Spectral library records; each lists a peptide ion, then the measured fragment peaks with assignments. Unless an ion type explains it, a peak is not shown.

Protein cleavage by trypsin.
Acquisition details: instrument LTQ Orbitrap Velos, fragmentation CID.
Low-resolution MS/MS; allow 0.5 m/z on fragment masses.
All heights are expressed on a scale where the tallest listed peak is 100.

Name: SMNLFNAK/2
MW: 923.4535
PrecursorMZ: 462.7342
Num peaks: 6
191.02 13 a2+
219.03 15 b2+
418.20 6 a4+
479.28 26 y4+
592.27 24 y5+
706.42 100 y6+
Posterior probability: 99%